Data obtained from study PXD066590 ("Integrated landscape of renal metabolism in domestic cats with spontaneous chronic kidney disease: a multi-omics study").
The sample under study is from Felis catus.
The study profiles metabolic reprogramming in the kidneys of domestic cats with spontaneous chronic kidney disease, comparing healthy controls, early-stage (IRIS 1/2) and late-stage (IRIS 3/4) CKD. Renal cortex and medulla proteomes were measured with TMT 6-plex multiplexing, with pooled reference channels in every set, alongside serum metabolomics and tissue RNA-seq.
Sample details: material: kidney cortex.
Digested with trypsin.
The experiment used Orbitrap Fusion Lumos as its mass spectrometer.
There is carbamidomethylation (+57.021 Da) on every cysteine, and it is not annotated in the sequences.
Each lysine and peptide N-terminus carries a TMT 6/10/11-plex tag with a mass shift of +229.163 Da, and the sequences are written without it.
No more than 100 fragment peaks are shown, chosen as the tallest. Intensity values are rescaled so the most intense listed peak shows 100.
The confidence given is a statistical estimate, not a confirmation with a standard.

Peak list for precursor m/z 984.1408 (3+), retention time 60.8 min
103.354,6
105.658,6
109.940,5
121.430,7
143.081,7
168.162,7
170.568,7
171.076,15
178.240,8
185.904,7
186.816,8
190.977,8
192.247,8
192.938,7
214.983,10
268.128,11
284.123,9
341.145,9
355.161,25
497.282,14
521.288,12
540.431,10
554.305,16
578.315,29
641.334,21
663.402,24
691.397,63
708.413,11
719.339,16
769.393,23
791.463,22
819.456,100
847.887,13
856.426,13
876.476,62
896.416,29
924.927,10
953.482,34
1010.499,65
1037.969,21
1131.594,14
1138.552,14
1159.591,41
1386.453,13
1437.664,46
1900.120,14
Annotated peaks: y5 = 497.282; y6 +G = 554.305; y7 +S = 641.334; y9 +GA = 769.393; y10 +S = 856.426; y11 +P = 953.482; y12 +G = 1010.499; y13 +Q = 1138.552; y16 +P(ox)GE = 1437.664; y16(2+) = 719.339; y19(2+) +P(ox)GS = 847.887; y20(2+) +P = 896.416; y21(2+) +G = 924.927; y23(2+) +P(ox)P(ox) = 1037.969; b3 +GFS = 521.288; b4 +G = 578.315; b5 +L = 691.397; b6 +Q = 819.456; b7 +G = 876.476; b10 +P(ox)P(ox)G = 1159.591; a5 = 663.402; a6 = 791.463; a10 = 1131.594; GP(ox)-CO internal = 143.081; GP(ox) internal = 171.076; P(ox)GP internal = 268.128; GP(ox)P(ox) internal = 284.123; GP(ox)P(ox)G internal = 341.145; PP(ox)GS internal = 355.161
Best match: GFSGLQGP(ox)P(ox)GPP(ox)GSP(ox)GEQGPSGASGPAGPR
ID confidence: 0.75